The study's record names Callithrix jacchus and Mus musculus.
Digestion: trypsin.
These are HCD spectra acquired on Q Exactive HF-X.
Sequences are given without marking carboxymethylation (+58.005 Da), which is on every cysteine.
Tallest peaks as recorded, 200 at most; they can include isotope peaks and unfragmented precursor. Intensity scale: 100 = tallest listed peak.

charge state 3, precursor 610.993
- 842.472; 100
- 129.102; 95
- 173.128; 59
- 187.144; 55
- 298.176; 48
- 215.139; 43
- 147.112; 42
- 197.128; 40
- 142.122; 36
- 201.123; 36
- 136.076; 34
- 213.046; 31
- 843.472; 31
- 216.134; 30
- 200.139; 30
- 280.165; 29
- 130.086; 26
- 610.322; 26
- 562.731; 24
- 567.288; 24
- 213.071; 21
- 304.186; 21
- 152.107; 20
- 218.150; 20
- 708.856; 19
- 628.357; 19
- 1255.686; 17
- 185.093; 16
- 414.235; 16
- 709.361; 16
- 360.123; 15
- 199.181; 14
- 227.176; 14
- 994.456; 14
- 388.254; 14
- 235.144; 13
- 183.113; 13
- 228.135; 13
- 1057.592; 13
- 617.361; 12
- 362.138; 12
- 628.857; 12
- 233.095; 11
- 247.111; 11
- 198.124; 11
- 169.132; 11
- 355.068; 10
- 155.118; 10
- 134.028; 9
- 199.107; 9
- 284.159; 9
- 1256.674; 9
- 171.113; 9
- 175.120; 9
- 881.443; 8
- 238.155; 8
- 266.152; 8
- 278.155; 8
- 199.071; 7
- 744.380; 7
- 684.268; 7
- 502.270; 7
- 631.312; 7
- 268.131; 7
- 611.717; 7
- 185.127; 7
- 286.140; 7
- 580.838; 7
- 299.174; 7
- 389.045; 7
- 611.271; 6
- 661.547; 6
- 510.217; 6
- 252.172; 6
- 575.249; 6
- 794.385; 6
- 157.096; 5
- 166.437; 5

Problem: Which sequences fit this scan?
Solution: LTTVCPTSKPQTQGLAK
Match confidence: very high, 99%

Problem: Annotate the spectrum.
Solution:
y1-H2O: 129.102
y1-NH3: 130.086
y1: 147.112
a2: 187.144
b2-H2O: 197.128
y2-H2O: 200.139
y2-NH3: 201.123
b2: 215.139
y2: 218.150
internal-PTS-H2O: 268.131
internal-PTS: 286.140
b3-H2O: 298.176
internal-CPT: 360.123
internal-TVC: 362.138
y4: 388.254
internal-PTSK: 414.235
y6: 617.361
y12(2+): 628.357
y12(2+) isotope: 628.857
y13(2+): 708.856
y13(2+) isotope: 709.361
y8: 842.472
y8 isotope: 843.472
y10: 1057.592
y12: 1255.686

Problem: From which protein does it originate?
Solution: Proto-oncogene tyrosine-protein kinase Src (Src, P05480, Mus musculus), residues 243 to 259; number of other genes with the same peptide: 1.

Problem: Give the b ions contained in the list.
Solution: b2.

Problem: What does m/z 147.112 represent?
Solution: Identity of m/z 147.112: y1 - the last residue (K), charge 1+.

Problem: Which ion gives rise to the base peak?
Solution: The ion at m/z 842.472 is y8, corresponding to the last 8 residues (PQTQGLAK), charge 1+.